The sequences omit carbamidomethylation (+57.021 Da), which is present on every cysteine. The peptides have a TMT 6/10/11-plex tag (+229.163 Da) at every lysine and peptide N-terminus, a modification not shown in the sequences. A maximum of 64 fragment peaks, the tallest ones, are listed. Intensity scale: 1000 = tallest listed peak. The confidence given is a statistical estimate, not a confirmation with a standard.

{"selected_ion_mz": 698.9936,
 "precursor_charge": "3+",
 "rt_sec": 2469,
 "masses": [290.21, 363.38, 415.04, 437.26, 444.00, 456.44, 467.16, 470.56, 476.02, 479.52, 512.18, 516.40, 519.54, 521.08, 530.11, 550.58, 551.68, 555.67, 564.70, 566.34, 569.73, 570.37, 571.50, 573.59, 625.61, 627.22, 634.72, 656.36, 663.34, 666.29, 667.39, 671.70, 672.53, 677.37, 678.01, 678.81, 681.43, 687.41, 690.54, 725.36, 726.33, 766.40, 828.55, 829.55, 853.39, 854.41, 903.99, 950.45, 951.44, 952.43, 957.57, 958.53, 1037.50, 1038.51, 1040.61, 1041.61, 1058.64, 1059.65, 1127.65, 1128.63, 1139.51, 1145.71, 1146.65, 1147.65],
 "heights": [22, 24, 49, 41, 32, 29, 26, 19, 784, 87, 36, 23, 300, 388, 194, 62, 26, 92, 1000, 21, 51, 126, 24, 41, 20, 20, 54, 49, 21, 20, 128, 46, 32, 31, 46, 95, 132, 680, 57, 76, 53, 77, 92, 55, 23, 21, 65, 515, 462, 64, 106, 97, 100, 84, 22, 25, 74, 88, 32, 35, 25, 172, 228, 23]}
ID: ILNEEETSPQCQM(ox)DR [0.99]
PTMs: oxidation on M13 | Matched intensity: 59% | Protein's organism: Homo sapiens | Residues the ladder does not order: I1-L2, N3-E5, C11-Q12, D14-R15
Fragment matches:
mz,ion
290.21,y_2 +DR
437.26,y_3 +M(ox)
725.36,y_5 +CQ
853.39,y_6 +Q
950.45,y_7 +P
476.02,y_7++
1037.50,y_8 +S
519.54,y_8++
569.73,y_9++ +T
456.44,b_2 +IL
828.55,b_5 +NEE
957.57,b_6 +E
479.52,b_6++
1058.64,b_7 +T
530.11,b_7++
1145.71,b_8 +S
681.43,b_4-H2O
1040.61,b_7-H2O
1041.61,b_7-NH3
521.08,b_7-H2O++
1127.65,b_8-H2O
1128.63,b_8-NH3
564.70,b_8-H2O++
829.55,b_5 M+1
1038.51,y_8 M+1

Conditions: Sample organism: Homo sapiens. The sample: run type: fraction series; strain: Jurkat; material: cells; health: T-cell acute lymphoblastic leukemia cell line; time: 4 hours; tmt channels: vehicle (DMSO) x3, ALV1 1 µM, ALV2 1 µM; fraction: 16. The proteins underwent trypsin digestion. Tandem mass spectra were obtained on Orbitrap Fusion Lumos by means of CID fragmentation. Fragment tolerance: 0.5 m/z.